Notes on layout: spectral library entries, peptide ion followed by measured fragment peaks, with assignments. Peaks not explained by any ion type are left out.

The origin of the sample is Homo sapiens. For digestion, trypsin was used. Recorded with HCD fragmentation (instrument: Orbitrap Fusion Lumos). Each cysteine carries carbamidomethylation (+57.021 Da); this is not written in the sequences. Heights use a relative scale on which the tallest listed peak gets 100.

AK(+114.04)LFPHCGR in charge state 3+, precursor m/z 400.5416
#1 110.071,26 (imm. H)
#2 120.080,26 (imm. F)
#3 175.119,13 (y_1)
#4 207.125,4 (internal-PH-CO)
#5 232.140,9 (y_2)
#6 233.164,27 (internal-LF-CO)
#7 235.119,9 (internal-PH)
#8 261.160,9 (internal-LF)
#9 265.119,40 (y_4(2+))
#10 298.098,4 (internal-HC)
#11 313.645,99 (y_5(2+))
#12 356.232,4 (internal-K(+114.04)L)
#13 387.180,13 (y_6(2+))
#14 392.172,43 (y_3)
#15 443.722,10 (y_7(2+))
#16 529.231,31 (y_4)
#17 626.284,100 (y_5)
#18 773.351,27 (y_6)
#19 886.443,9 (y_7)
How sure: 0.99

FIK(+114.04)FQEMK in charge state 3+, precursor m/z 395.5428
#1 120.080,100 (imm. F)
#2 129.102,26 (y_1-H2O)
#3 130.086,11 (y_1-NH3)
#4 147.112,24 (y_1)
#5 233.164,48 (a_2)
#6 243.148,2 (b_2-H2O)
#7 258.109,3 (internal-QE)
#8 260.142,5 (y_2-H2O)
#9 261.158,6 (b_2)
#10 276.134,5 (internal-FQ)
#11 278.153,20 (y_2)
#12 389.187,14 (y_3-H2O)
#13 405.177,7 (internal-FQE)
#14 407.196,6 (y_3)
#15 462.735,3 (y_6(2+))
#16 503.299,3 (b_3)
#17 517.248,4 (y_4-H2O)
#18 518.229,16 (y_4-NH3)
#19 535.255,7 (y_4)
#20 665.302,3 (y_5-NH3)
#21 682.322,26 (y_5)
#22 924.474,3 (y_6)
How sure: 0.99

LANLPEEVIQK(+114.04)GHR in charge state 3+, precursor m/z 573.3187
#1 157.133,18 (a_2)
#2 185.129,13 (b_2)
#3 186.088,6 (internal-AN)
#4 299.172,16 (b_3)
#5 356.146,8 (internal-PEE)
#6 369.198,8 (y_3)
#7 568.299,7 (internal-PEEVI)
#8 653.848,100 (y_10(2+))
#9 710.388,16 (y_11(2+))
#10 739.397,15 (y_5)
#11 767.400,12 (b_7)
#12 852.484,24 (y_6)
#13 1306.688,23 (y_10)
How sure: 0.99

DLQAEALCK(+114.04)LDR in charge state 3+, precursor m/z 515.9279
#1 175.119,10 (y_1)
#2 201.087,15 (internal-AE)
#3 201.123,100 (a_2)
#4 229.119,19 (b_2)
#5 272.124,9 (internal-AEA)
#6 290.146,13 (y_2)
#7 459.745,10 (y_6(2+))
#8 650.329,37 (y_10-H2O(2+))
#9 805.400,55 (y_5)
#10 918.487,27 (y_6)
#11 989.523,23 (y_7)
#12 1118.566,14 (y_8)
How sure: 0.99